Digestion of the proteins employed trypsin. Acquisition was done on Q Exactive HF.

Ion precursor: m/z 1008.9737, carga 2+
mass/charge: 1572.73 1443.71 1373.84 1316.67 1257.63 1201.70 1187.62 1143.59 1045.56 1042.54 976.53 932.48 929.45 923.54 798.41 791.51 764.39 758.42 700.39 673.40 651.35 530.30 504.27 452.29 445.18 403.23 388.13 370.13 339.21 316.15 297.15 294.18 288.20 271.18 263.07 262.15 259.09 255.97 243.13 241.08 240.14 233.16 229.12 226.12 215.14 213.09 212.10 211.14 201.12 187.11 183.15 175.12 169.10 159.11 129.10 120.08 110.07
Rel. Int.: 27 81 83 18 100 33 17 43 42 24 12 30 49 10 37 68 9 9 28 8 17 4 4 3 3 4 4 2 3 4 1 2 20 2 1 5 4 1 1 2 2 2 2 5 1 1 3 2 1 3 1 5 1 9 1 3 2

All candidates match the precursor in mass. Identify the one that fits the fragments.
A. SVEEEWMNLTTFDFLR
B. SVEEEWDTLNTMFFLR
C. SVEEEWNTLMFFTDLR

SVEEEWNTLMFFTDLR, option C. Matching b and y ions: 9 for A, 8 for B and 15 for C.

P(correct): 99%
Fragment ions: 120.08 [immonium F] | 169.10 [b2-H2O] | 175.12 [y1] | 187.11 [b2] | 201.12 [int(VE-CO)] | 215.14 [int(TL)] | 229.12 [int(VE)] | 241.08 [int(EE-H2O)] | 259.09 [int(EE)] | 271.18 [y2-NH3] | 288.20 [y2] | 316.15 [b3] | 370.13 [int(EEE-H2O)] | 388.13 [int(EEE)] | 403.23 [y3] | 445.18 [b4] | 504.27 [y4] | 651.35 [y5] | 798.41 [y6] | 929.45 [y7] | 1042.54 [y8] | 1143.59 [y9] | 1257.63 [y10] | 1443.71 [y11] | 1572.73 [y12]